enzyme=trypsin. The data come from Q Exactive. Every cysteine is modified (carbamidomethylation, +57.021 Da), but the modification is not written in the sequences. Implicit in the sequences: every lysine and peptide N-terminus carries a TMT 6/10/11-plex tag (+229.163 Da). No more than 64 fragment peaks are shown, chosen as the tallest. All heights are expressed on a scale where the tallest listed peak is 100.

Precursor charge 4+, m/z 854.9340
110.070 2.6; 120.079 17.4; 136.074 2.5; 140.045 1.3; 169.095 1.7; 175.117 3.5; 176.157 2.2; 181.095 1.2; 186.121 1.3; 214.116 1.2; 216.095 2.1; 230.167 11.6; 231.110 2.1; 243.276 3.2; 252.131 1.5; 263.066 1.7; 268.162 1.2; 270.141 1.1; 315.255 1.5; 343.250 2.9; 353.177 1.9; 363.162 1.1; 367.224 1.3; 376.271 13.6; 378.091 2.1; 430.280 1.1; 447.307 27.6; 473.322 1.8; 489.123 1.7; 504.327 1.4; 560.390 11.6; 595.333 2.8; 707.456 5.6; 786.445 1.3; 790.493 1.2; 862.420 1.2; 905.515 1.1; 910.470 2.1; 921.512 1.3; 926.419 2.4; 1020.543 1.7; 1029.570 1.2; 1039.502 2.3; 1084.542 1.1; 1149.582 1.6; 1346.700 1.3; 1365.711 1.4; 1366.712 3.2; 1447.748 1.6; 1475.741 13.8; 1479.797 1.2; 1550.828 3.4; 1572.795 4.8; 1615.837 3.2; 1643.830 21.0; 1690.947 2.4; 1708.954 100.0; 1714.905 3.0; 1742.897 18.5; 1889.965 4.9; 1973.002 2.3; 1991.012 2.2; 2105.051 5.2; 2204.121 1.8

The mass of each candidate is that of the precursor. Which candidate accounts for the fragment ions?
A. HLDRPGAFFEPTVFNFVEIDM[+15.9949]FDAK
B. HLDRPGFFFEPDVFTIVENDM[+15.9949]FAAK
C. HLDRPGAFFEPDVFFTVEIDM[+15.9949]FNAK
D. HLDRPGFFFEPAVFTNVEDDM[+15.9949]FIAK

It's D: HLDRPGFFFEPAVFTNVEDDM[+15.9949]FIAK. For the b and y ions, the match counts are 9 for A, 8 for B, 5 for C and 16 for D.

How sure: 99%
Labelled peaks: imm. H (110.070), imm. F (120.079), internal PA (169.095), internal NV-CO (186.121), internal NV (214.116), internal TN (216.095), whole tag (230.167), internal DM[+15.9949] (263.066), internal PAV (268.162), internal FTN (363.162), b_1 (367.224), y_1 (376.271), internal DDM[+15.9949] (378.091), y_2-NH3 (430.280), y_2 (447.307), y_3 (560.390), b_3 (595.333), y_4 (707.456), y_5-CH4SO (790.493), y_6-CH4SO (905.515), y_7-CH4SO (1020.543), y_7 (1084.542), y_8-CH4SO (1149.582), b_9 (1346.700), a_10 (1447.748), b_10 (1475.741), b_11 (1572.795), a_12 (1615.837), b_12 (1643.830), a_13 (1714.905), b_13 (1742.897), b_14 (1889.965), b_15-H2O (1973.002), b_15 (1991.012), b_16 (2105.051), b_17 (2204.121)